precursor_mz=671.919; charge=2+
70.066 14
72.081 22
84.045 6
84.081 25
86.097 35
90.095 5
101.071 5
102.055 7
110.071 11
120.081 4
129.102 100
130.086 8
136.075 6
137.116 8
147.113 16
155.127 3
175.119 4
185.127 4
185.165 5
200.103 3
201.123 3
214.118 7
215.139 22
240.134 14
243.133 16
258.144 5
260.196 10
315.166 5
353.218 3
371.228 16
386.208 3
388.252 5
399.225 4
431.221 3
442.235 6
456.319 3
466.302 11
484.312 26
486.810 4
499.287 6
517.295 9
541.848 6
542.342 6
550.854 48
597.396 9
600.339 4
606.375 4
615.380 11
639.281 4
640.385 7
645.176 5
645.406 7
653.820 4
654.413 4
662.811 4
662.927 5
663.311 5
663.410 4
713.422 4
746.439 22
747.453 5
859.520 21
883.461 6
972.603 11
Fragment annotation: 129.10 y1-H2O, 550.85 y9^2, 86.10 L/I immonium, 484.31 b4, 84.08 K-NH3 immonium, 746.44 y6, 215.14 a2, 859.52 y7, 243.13 b2, 147.11 y1, 371.23 b3, 240.13 int(EK-H2O), 466.30 b4-H2O, 615.38 y10^2, 972.60 y8, 260.20 y2, 597.40 b5, 517.30 y4, 130.09 y1-NH3, 102.06 E immonium, 541.85 y9-H2O^2, 84.05 E-H2O immonium, 542.34 y9-NH3^2, 499.29 y4-H2O, 101.07 Q immonium, 388.25 y3, 258.14 int(EK), 606.38 y10-H2O^2, 663.41 prec-NH3^2, 486.81 y8^2, 456.32 a4, 353.22 b3-H2O
Best hit: LEKLLTKEQLK (prob. 0.99)
Theoretical neutral mass: 1341.8232 Da; Cleavages seen: 9 of 10

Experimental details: The sample material stems from Homo sapiens. The study maps where in the cell proteins are degraded by the proteasome in U2OS osteosarcoma cells. It combines proteasome inhibitor treatment with SILAC quantitative proteomics and subcellular fractionation into nuclear, cytosolic, membrane and cytoskeletal compartments, followed by protein or peptide fractionation before LC-MS. The protease used was trypsin. The fragments were produced by HCD.